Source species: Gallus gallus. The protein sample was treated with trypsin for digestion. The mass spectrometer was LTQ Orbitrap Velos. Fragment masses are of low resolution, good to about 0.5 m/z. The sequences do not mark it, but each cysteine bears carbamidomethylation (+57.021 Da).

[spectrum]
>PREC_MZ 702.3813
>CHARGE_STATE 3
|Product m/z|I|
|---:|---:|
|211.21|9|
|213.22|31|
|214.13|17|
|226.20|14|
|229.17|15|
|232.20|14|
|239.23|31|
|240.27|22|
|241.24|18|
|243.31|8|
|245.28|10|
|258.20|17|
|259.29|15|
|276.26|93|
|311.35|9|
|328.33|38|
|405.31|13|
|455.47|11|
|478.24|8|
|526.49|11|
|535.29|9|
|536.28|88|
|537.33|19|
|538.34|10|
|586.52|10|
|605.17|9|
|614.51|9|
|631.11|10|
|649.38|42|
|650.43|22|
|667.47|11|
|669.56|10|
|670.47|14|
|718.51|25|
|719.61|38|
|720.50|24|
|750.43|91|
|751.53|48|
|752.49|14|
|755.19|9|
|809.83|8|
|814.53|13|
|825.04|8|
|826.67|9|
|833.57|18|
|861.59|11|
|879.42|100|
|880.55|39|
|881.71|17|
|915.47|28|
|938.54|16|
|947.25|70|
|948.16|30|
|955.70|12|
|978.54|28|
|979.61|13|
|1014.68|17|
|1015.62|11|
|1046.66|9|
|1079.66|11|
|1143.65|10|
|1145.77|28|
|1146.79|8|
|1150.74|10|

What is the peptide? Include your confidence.
VIDLTRKEATVETLMETR (99%)

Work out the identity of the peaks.
213.22 = b2, 258.20 = y2-H2O, 276.26 = y2, 328.33 = b3, 405.31 = y3, 536.28 = y4, 537.33 = y4+i, 649.38 = y5, 650.43 = y5+i, 669.56 = b12-H2O(2+) or y17(3+), 670.47 = a6, 750.43 = y6, 751.53 = y6+i, 826.67 = b7, 879.42 = y7, 880.55 = y7+i, 915.47 = b16(2+), 947.25 = y16(2+), 955.70 = b8, 978.54 = y8, 979.61 = y8+i, 1079.66 = y9, 1150.74 = y10

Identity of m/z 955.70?
The signal at m/z 955.70 is annotated b8: the first 8 residues (VIDLTRKE), charge 1+.

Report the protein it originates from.
ATP-dependent RNA helicase (DDX24, A0A8V0Z289), residues 515 to 532.

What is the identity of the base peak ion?
The ion y7 gives the peak at m/z 879.42; it corresponds to the last 7 residues (ETLMETR), charge 1+.